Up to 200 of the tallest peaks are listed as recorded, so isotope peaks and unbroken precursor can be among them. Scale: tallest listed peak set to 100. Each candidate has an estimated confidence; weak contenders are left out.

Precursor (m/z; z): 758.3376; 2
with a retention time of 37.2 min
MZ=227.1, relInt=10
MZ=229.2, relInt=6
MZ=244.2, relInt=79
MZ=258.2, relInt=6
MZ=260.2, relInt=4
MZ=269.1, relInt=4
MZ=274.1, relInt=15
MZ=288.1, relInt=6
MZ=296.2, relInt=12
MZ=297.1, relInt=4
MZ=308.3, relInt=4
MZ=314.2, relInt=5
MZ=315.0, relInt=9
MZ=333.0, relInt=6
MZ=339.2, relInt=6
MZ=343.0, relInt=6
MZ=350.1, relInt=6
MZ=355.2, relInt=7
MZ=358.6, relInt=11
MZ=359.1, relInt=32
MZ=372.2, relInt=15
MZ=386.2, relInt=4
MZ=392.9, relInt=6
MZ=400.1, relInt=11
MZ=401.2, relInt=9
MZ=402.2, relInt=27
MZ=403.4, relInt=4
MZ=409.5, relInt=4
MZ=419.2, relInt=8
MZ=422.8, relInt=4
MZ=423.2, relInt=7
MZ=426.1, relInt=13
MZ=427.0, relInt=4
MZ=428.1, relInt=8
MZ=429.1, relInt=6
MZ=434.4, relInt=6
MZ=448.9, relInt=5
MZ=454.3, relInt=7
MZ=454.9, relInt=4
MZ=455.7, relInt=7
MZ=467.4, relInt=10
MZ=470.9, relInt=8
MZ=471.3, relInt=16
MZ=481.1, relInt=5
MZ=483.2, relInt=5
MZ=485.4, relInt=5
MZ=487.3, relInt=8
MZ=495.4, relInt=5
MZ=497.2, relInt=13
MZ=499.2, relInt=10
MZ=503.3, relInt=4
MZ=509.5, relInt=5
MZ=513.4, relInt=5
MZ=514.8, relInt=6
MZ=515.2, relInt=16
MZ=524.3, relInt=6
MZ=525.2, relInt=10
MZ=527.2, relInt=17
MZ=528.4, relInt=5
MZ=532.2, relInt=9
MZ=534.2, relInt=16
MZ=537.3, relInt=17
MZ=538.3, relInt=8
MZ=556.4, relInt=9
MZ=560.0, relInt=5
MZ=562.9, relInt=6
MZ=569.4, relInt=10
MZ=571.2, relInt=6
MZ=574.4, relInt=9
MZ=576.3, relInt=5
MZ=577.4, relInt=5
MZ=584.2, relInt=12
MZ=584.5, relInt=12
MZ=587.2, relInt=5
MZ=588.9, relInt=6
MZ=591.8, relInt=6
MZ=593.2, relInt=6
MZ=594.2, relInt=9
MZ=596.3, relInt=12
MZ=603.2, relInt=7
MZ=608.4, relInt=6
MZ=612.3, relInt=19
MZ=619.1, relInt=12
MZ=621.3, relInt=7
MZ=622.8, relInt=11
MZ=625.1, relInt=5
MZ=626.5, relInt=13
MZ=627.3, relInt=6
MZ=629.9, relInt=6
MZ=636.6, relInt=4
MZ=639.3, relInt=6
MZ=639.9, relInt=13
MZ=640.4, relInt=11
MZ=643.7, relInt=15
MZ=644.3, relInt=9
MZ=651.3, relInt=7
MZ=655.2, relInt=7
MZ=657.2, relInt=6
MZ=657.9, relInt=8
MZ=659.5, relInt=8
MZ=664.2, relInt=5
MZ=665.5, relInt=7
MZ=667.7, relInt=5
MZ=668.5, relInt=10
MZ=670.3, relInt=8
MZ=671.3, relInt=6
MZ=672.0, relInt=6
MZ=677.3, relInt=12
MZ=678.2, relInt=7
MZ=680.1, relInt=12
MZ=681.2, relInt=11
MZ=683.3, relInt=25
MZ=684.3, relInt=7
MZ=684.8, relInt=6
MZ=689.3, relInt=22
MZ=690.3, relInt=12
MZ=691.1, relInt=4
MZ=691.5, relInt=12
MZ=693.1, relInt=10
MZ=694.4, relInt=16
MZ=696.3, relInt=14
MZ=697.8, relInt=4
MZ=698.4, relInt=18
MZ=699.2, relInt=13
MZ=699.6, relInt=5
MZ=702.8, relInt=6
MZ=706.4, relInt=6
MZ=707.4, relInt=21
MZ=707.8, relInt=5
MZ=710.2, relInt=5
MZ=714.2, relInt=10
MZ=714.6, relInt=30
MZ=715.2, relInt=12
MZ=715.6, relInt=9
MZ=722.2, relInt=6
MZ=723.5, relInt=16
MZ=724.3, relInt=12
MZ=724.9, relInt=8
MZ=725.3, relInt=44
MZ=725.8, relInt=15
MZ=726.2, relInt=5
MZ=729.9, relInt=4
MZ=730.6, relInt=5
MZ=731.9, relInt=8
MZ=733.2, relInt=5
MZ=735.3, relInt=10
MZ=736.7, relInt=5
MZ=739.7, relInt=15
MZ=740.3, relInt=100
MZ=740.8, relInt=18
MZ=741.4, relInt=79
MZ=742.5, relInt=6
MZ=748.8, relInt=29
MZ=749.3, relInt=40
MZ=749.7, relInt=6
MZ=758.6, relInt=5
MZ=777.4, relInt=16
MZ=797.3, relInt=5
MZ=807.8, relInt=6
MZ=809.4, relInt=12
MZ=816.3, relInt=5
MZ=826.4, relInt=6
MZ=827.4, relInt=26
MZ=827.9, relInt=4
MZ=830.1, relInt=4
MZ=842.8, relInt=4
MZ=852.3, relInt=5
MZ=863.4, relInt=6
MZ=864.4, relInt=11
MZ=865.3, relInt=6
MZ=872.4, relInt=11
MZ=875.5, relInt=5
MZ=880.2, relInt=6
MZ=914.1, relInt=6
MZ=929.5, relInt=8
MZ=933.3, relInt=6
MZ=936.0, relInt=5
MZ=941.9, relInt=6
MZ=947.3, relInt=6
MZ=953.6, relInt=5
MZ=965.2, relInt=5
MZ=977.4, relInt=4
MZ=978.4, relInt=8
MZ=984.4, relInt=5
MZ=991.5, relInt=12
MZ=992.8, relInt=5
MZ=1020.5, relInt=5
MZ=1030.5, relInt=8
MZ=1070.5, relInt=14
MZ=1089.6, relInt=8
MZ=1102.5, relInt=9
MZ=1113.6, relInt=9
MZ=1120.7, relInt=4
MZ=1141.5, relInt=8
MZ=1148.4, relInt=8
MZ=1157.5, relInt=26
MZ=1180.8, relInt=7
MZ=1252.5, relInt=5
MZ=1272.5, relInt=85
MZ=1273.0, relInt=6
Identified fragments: 244.2 -> y2 +PK; 359.1 -> y3 +D; 569.4 -> y5 +PI; 626.5 -> y6 +G; 683.3 -> y7 +G; 827.4 -> y9 +GS; 1070.5 -> y11 +NE; 689.3 -> b6; 947.3 -> b10; 1157.5 -> b12 +PI; 1272.5 -> b13 +D; 227.1 -> y2-NH3; 454.3 -> y4-H2O; 809.4 -> y9-H2O; 428.1 -> b4-H2O; 532.2 -> a5; 749.3 -> precursor-H2O^2+; 684.3 -> y7 isotope; 690.3 -> b6 isotope
Top candidate: AMDQNEGSGGPIDPK, high, 98%
Modifications: none
Elemental formula: C61H98N18O25S
Calculated mass: 1514.6671 Da
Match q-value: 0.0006
Measured neutral mass: 1514.661 Da
Residues the ladder does not order: A1-Q4, N5-E6, G7-S8, P11-I12, P14-K15

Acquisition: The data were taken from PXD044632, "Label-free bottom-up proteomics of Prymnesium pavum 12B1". Sample organism: Prymnesium parvum. Recorded for this sample: strain: 12B1; material: lyophilized cell pellet; extract: tryptic peptides (urea/SDS lysate). The proteins underwent trypsin digestion. Acquisition: CID on Orbitrap Fusion. The fragment scans are low resolution (about ±0.5 m/z).